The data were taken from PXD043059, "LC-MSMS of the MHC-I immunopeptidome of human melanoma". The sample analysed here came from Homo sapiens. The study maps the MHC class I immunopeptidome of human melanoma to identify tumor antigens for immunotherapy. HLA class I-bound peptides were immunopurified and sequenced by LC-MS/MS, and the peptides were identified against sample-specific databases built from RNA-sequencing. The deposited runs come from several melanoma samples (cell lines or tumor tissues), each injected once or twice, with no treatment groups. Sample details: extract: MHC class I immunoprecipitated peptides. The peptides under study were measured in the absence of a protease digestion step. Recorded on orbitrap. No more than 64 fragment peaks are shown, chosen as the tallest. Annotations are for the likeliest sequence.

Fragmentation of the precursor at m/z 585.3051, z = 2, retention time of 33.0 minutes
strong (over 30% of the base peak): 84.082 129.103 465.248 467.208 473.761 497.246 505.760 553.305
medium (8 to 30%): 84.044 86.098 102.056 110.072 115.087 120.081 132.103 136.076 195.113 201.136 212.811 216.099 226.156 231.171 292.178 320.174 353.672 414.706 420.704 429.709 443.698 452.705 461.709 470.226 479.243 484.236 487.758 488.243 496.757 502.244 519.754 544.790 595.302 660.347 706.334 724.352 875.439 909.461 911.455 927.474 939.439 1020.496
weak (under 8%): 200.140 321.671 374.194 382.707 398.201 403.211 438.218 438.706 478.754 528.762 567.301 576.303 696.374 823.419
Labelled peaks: 132.10 -> y1+, 231.17 -> y2+, 320.17 -> b2+, 467.21 -> b3+, 595.30 -> b4+, 724.35 -> b5+, 939.44 -> b7+, 470.23 -> b7++, 519.75 -> b8++, 403.21 -> b3-CH4SO+, 660.35 -> b5-CH4SO+, 706.33 -> b5-H2O+, 353.67 -> b5-H2O++, 875.44 -> b7-CH4SO+, 461.71 -> b7-NH3++, 1020.50 -> b8-H2O+, 292.18 -> a2+, 553.31 -> prec-CH4SO++, 576.30 -> prec-H2O++, 84.04 -> imm(E-H2O), 84.08 -> imm(K-NH3), 86.10 -> imm(L/I), 102.06 -> imm(E), 136.08 -> imm(Y)
Peptide matches:
1. RYM[Oxidation]KESQVL: 0.99
Formula: C50H84N14O16S | Precursor mass error: +3.9 ppm | Intensity explained: 38% | Backbone bonds with an ion: 6 of 8 | Order not shown by the fragments: R1-Y2, S6-Q7